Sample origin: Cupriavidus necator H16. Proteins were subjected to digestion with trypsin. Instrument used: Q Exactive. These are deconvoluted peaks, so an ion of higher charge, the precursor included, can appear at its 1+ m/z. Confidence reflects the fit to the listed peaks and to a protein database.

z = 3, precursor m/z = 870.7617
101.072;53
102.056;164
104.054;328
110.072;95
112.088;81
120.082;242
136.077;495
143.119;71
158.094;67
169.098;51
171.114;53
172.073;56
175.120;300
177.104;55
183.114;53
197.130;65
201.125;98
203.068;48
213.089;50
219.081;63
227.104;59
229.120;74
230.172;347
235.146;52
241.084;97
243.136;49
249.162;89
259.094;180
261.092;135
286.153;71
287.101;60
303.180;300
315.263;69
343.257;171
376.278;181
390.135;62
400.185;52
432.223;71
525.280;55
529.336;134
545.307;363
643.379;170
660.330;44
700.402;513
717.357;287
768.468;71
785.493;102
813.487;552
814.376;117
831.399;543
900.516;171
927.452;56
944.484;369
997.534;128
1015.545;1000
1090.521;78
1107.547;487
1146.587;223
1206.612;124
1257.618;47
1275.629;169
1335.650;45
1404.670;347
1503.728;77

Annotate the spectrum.
m/z 175.120: y1 +R
m/z 303.180: y2 +Q
m/z 432.223: y3 +E
m/z 545.307: y4 +L
m/z 660.330: y5 +D
m/z 717.357: y6 +G
m/z 831.399: y7 +N
m/z 944.484: y8 +L
m/z 1107.547: y9 +Y
m/z 1206.612: y10 +V
m/z 1335.650: y11 +E
m/z 343.257: b1 +[+229.1629]-L
m/z 529.336: b2 +W
m/z 643.379: b3 +N
m/z 700.402: b4 +G
m/z 813.487: b5 +L
m/z 900.516: b6 +S
m/z 1015.545: b7 +D
m/z 1146.587: b8 +M
m/z 1275.629: b9 +E
m/z 1404.670: b10 +E
m/z 1503.728: b11 +V
m/z 158.094: y1-NH3
m/z 286.153: y2-NH3
m/z 814.376: y7-NH3
m/z 927.452: y8-NH3
m/z 1090.521: y9-NH3
m/z 997.534: b7-H2O
m/z 1257.618: b9-H2O
m/z 315.263: a1
m/z 785.493: a5
m/z 143.119: GL-CO internal
m/z 171.114: GL internal
m/z 172.073: NG internal
m/z 183.114: LS-H2O internal
m/z 201.125: LS internal
m/z 203.068: SD internal
m/z 229.120: EV internal
m/z 241.084: EE-H2O internal
m/z 243.136: LE internal
m/z 259.094: EE internal
m/z 261.092: ME internal
m/z 287.101: NGD internal
m/z 390.135: MEE internal
m/z 400.185: LNGD internal
m/z 101.072: imm. Q
m/z 102.056: imm. E
m/z 104.054: imm. M
m/z 112.088: imm. R-NH3
m/z 136.077: imm. Y
m/z 230.172: whole tag

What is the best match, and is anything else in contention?
[+229.1629]-LWNGLSDMEEVYLNGDLEQR (prob. 99%)

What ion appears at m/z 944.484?
m/z 944.484 is labelled y8, which refers to the last 8 residues (LNGDLEQR), charge 1+.

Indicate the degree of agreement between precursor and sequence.
The theoretical m/z is 870.7618, which gives an error of -0.1 ppm.